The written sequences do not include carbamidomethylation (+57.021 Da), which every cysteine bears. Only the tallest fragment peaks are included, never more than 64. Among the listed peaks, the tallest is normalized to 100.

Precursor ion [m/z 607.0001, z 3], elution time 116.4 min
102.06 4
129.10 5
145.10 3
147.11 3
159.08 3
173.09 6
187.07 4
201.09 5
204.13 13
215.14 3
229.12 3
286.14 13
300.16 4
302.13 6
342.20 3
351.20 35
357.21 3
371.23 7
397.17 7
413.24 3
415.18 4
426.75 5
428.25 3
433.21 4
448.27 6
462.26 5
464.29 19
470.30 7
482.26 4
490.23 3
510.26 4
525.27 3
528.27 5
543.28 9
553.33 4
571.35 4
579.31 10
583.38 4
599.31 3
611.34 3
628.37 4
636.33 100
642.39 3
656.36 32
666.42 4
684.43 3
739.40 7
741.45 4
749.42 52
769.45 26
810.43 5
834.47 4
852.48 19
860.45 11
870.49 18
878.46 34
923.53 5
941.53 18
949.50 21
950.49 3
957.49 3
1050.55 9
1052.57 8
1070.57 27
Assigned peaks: 147.11 is y1 +K, 204.13 is y2 +G, 351.20 is y3 +F, 464.29 is y4 +I, 579.31 is y5 +D, 636.33 is y6 +G, 749.42 is y7 +L, 878.46 is y8 +E, 949.50 is y9 +A, 1050.55 is y10 +T, 187.07 is b2 +GE, 300.16 is b3 +L, 428.25 is b4 +K, 543.28 is b5 +D, 656.36 is b6 +L, 769.45 is b7 +L, 870.49 is b8 +T, 941.53 is b9 +A, 1070.57 is b10 +E, 129.10 is y1-H2O, 860.45 is y8-H2O, 525.27 is b5-H2O, 852.48 is b8-H2O, 426.75 is b8-H2O 2+, 923.53 is b9-H2O, 462.26 is b9-H2O 2+, 1052.57 is b10-H2O, 159.08 is a2, 628.37 is a6, 741.45 is a7, 145.10 is int. TA-CO, 173.09 is int. TA, 201.09 is int. AE, 215.14 is int. LT, 229.12 is int. DL, 286.14 is int. LGD, 302.13 is int. TAE, 342.20 is int. DLL, 357.21 is int. LKD, 371.23 is int. ELK, 415.18 is int. ELGD, 433.21 is int. GDIF, 470.30 is int. LKDL, 102.06 is imm E
Possible identities: {"GELKDLLTAELGDIFGK": 0.99}
Mods: none | Chemical formula: C82H135N19O27 | Theoretical neutral mass: 1817.9775 Da | Bond coverage: 15 of 16

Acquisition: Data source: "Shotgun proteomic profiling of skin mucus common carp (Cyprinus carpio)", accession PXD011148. The sample comes from Cyprinus carpio. Sample details: material: skin mucus; treatment: non-exposed control; group: non-exposed control. Digestion of the proteins employed trypsin. The mass spectrometer used for acquisition was TripleTOF 5600.